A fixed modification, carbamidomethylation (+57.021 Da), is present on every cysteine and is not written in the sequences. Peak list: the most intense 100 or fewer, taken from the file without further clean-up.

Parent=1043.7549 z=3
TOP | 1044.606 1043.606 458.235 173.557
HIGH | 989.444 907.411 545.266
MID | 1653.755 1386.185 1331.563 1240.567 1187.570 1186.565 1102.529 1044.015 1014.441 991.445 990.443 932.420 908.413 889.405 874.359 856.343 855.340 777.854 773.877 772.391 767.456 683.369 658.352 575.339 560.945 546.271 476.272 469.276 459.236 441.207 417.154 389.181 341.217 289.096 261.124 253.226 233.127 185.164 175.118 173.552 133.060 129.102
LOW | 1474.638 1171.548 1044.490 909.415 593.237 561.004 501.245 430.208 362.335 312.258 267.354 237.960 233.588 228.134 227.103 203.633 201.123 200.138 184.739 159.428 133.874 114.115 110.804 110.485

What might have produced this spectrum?
KWDMQFAPS(+79.97)ICQQCS(+79.97)IGCNISPGER
How sure: 0.99

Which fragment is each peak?
458.235 y(4), 989.444 y(9), 545.266 y(5), 907.411 b(7), 990.443 y(9) 13C, 908.413 b(7) 13C, 932.420 y(8), 459.236 y(4) 13C, 175.118 y(1), 1102.529 y(10), 546.271 y(5) 13C, 772.391 y(7), 289.096 CQ internal, 658.352 y(6), 991.445 y(9) 13C2, 417.154 CQQ internal, 1186.565 b(10)-H3PO4, 1187.570 b(10)-H3PO4 13C, 874.359 y(15)-H3PO4++, 889.405 b(7)-H2O, 441.207 y(4)-NH3, 1171.548 y(11)-H3PO4, 909.415 b(7) 13C2, 430.208 b(3), 201.123 IS internal, 228.134 NI internal, 200.138 NI-CO internal

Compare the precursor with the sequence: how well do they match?
Against the calculated m/z of 1043.7544, the error is +0.4 ppm.

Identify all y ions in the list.
y1, y4, y5, y6, y7, y8, y9 and y10.